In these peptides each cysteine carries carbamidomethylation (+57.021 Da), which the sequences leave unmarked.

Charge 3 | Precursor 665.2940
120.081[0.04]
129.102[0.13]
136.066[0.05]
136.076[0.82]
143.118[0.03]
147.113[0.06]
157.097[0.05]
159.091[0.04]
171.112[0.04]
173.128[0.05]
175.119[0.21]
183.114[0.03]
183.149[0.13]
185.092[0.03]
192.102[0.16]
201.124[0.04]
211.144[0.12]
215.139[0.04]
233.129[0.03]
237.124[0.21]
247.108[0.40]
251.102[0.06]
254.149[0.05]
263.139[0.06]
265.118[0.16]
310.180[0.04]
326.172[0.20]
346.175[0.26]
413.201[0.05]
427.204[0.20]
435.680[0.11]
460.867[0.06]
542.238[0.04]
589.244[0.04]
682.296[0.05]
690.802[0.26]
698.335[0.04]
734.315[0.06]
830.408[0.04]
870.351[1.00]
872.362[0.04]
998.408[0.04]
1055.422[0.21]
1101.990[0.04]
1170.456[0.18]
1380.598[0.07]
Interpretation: YTVYSPLDGQPCADHDR
Assignment confidence: firm
Formula: C85H124N24O30S
Calculated monoisotopic mass: 1992.8636 Da
Error: -1.7 ppm
Backbone bonds with an ion: 10 of 16
Precursor neutral mass: 1992.860 Da
Order taken from the database: Y1-T2, V3-Y4, P6-L7, P11-A13, H15-D16
Fragment ions:
  870.351 y7
  136.076 imm(Y)
  247.108 b2-H2O
  690.802 y12 2+
  346.175 b3-H2O
  1055.422 y9
  237.124 a2
  175.119 y1
  326.172 int. PLD
  427.204 y3
  1170.456 y10
  265.118 b2
  183.149 int. PL-CO
  211.144 int. PL
  435.680 y7 2+
  1380.598 y12
  263.139 int. VY
  251.102 int. YS
  734.315 y13 2+
  157.097 int. SP-CO
  413.201 int. SPLD
  682.296 y12-NH3 2+
  173.128 int. TV-CO
  201.124 int. TV
  998.408 y8
  542.238 y4
  183.114 int. TV-H2O
  185.092 int. SP

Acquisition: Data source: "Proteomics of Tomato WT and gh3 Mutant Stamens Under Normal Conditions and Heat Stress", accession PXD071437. The sample was sourced from Solanum lycopersicum. Stamens ground, lysed in SDT buffer, FASP tryptic digestion, nano-UPLC coupled to Q Exactive Plus orbitrap mass spectrometer. Experimental condition: strain: Micro-Tom; material: stamens from 10 mm floral buds. The proteins had been digested by trypsin.